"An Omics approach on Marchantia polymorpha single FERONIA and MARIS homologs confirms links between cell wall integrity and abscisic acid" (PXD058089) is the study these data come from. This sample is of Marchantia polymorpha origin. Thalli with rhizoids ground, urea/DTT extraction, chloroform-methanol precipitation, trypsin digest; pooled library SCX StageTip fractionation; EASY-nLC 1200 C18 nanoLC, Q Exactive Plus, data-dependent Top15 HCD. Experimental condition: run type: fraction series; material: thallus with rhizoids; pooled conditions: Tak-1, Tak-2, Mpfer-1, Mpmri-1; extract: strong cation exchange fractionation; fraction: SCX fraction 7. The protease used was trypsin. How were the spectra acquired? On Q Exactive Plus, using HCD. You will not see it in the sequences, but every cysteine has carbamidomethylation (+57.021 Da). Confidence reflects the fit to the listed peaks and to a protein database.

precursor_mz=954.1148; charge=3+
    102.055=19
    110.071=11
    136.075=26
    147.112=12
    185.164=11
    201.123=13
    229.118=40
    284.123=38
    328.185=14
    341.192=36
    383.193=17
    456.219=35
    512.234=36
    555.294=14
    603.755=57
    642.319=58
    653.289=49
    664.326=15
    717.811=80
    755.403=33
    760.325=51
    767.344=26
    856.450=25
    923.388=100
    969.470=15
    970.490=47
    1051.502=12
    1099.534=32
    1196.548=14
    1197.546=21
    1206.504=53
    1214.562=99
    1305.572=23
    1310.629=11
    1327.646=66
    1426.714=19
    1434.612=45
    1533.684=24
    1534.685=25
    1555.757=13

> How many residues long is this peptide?
Peptide length = 26 residues.

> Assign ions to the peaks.
147.112 (y1 +K) | 341.192 (y3 +GH) | 456.219 (y4 +D) | 642.319 (y6 +SV) | 755.403 (y7 +L) | 856.450 (y8 +T) | 970.490 (y9 +N) | 1099.534 (y10 +E) | 1214.562 (y11 +D) | 1327.646 (y12 +I) | 664.326 (y12^2) | 1426.714 (y13 +V) | 1555.757 (y14 +E) | 969.470 (y18^2) | 760.325 (b7) | 923.388 (b8 +Y) | 1206.504 (b11 +PGE) | 603.755 (b11^2) | 1305.572 (b12 +V) | 653.289 (b12^2) | 1434.612 (b13 +E) | 717.811 (b13^2) | 1533.684 (b14 +V) | 767.344 (b14^2) | 1196.548 (y11-H2O) | 1197.546 (y11-NH3) | 1310.629 (y12-NH3) | 201.123 (int LS) | 229.118 (int EV) | 284.123 (int PGE) | 328.185 (int VEV) | 383.193 (int PGEV) | 512.234 (int PGEVE) | 102.055 (imm(E)) | 110.071 (imm(H)) | 136.075 (imm(Y)) | 1534.685 (b14 13C)

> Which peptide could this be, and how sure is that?
YDSTHGVYPGEVEVIDENTLSVDGHK
Estimated confidence: almost certain, 99%

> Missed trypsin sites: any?
It has none.

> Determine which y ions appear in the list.
y1, y3, y4, y6, y7, y8, y9, y10, y11, y12, y13, y14 and y18.

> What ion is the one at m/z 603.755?
Peak at m/z 603.755, assigned b11^2: the first 11 residues (YDSTHGVYPGE), charge 2+.